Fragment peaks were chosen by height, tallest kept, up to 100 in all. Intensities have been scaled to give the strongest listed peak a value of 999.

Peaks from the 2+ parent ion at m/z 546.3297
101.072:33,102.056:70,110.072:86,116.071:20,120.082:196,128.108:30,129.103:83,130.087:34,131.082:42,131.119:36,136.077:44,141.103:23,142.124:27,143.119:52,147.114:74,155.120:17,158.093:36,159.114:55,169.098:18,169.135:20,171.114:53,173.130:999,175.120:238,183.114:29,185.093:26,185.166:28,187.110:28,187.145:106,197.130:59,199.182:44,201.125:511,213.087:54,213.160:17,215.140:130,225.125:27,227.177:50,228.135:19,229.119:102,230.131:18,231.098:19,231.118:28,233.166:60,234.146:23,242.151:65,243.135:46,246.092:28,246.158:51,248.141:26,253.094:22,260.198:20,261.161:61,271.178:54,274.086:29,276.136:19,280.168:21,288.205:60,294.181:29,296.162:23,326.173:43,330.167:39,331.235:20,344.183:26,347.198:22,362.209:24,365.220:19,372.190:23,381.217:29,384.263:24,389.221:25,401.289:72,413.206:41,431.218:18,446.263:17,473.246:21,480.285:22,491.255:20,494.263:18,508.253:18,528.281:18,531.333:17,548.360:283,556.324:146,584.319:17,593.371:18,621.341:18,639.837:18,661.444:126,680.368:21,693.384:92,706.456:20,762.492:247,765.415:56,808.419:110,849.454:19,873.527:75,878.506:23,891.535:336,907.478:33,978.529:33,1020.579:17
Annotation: y1 175.120, y2 288.205, y3 401.289, y4 548.360, y5 661.444, y6 762.492, y7 891.535, b2 201.125, b3 330.167, b4 431.218, y1-NH3 158.093, y2-NH3 271.178, y3-NH3 384.263, y4-NH3 531.333, y7-H2O 873.527, b2-H2O 183.114, b4-H2O 413.206, a2 173.130, int TI-CO 187.145, int TI-H2O 197.130, int LI-CO 199.182, int ET-H2O 213.087, int TI 215.140, int LE-H2O 225.125, int LI 227.177, int ET 231.098, int IF-CO 233.166, int LE 243.135, int IF 261.161, int LET-H2O 326.173, int LET 344.183, int TIF 362.209, int ETIF 491.255, imm. E 102.056, imm. F 120.082
Shortlist:
1. SLETIFLIR (high, 99%)
Mods: none; Calculated mass: 1090.6386 Da; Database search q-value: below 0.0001; From protein: Exocyst subunit (SEC10, A0A1D8PMS7); Species: Candida albicans

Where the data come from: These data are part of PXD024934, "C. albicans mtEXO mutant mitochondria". Species of origin: Candida albicans. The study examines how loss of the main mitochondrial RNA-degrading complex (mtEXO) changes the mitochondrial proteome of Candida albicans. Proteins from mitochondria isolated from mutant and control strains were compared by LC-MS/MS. Recorded for this sample: material: isolated mitochondria; extract: FASP trypsin digest. The enzyme used for digestion was trypsin. MS/MS on LTQ Orbitrap Elite, fragmentation by HCD.